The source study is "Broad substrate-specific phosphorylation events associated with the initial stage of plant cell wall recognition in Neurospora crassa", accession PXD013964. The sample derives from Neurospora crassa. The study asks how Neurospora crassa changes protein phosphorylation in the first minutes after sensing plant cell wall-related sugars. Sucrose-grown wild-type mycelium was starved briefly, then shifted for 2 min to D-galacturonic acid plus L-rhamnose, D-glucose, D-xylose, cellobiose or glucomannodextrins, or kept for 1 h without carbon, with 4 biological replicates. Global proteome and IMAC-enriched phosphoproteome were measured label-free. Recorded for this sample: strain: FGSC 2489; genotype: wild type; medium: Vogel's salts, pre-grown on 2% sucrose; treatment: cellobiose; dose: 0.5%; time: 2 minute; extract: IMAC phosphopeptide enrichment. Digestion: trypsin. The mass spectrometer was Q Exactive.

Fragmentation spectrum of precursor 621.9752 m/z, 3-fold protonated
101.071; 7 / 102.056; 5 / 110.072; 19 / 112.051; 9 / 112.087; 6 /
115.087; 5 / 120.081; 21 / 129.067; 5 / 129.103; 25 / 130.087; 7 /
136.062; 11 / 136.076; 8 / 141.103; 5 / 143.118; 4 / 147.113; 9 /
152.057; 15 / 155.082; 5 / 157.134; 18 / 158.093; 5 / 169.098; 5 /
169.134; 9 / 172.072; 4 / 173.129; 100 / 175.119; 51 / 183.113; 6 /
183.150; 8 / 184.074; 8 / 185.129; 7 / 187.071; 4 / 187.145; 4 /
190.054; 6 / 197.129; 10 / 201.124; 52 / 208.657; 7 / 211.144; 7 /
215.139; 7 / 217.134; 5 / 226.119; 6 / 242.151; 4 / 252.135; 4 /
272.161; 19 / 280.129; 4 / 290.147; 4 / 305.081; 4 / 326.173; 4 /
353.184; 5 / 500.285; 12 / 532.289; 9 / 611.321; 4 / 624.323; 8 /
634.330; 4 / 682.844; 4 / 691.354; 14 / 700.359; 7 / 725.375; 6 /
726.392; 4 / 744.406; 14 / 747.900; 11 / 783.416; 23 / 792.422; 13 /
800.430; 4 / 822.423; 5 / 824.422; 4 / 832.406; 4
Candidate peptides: {"SLALNSGGPRS[+79.9663]PFPIDR": 0.75, "SLALNS[+79.9663]GGPRSPFPIDR": 0.25}
The fragments leave the site open.
Observed mass: 1862.904 Da
Labelled peaks, assuming the first: 112.087 -> imm(R-NH3); 120.081 -> imm(F); 155.082 -> GP internal; 157.134 -> LA-CO internal; 158.093 -> y1-NH3; 173.129 -> a2; 175.119 -> y1; 183.113 -> b2-H2O; 183.150 -> PI-CO internal; 185.129 -> LA internal; 201.124 -> b2; 211.144 -> PI internal; 272.161 -> b3; 290.147 -> y2; 326.173 -> PID internal; 500.285 -> y4; 634.330 -> y12-H3PO4 2+; 691.354 -> y13-H3PO4 2+; 700.359 -> b8; 726.392 -> y6-H2O; 744.406 -> y6; 747.900 -> y14-H3PO4 2+; 783.416 -> y15-H3PO4 2+; 832.406 -> y15 2+